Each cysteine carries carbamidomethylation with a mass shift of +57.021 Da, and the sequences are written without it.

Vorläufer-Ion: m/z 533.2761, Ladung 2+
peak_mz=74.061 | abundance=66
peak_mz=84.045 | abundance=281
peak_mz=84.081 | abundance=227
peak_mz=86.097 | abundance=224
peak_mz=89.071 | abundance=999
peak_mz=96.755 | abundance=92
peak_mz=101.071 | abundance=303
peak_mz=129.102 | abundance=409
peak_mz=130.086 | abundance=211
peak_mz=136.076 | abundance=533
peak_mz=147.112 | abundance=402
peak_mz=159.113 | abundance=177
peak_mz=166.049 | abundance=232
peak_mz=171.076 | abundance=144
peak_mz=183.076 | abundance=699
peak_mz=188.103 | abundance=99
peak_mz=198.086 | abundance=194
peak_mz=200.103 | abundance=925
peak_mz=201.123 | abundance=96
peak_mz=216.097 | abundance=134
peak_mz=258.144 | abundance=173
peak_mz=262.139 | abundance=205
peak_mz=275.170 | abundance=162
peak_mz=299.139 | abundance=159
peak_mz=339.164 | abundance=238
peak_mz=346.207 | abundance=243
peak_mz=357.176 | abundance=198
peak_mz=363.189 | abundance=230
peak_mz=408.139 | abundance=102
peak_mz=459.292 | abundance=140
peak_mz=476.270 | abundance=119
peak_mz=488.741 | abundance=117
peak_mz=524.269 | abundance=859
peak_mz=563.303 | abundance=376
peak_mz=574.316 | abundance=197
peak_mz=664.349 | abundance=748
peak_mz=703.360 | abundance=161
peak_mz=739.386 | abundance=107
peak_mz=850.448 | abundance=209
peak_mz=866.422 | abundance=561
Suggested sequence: QSSVTSLTDK
Chance of being right: 99%
Formula: C43H76N12O19 | Error: +2.5 ppm | Backbone bonds with an ion: 7 of 9 | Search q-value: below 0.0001 | Precursor neutral mass: 1064.538 Da
Ions assigned: 74.061: Imm-T | 84.045: Imm-Q-NH3 | 84.081: Imm-K-NH3 | 86.097: Imm-L/I | 101.071: a1 | 129.102: y1-H2O | 130.086: y1-NH3 | 147.112: y1 | 188.103: a2 | 198.086: b2-H2O | 216.097: b2 | 262.139: y2 | 363.189: y3 | 476.270: y4 | 524.269: prec-H2O 2+ | 563.303: y5 | 664.349: y6 | 703.360: b7 | 850.448: y8
Another precursor seems to contribute: AQYEDIAQK (2+, m/z 533.26): 200.103: b2 | 275.170: y2 | 346.207: y3 | 459.292: y4 | 574.316: y5 | 866.422: y7

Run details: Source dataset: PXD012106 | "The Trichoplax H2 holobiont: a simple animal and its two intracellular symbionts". Species sampled: Trichoplax sp. H2. Experimental condition: material: whole animals. The proteins were cleaved with trypsin. The mass spectrometer used was Q Exactive, with HCD as the fragmentation method.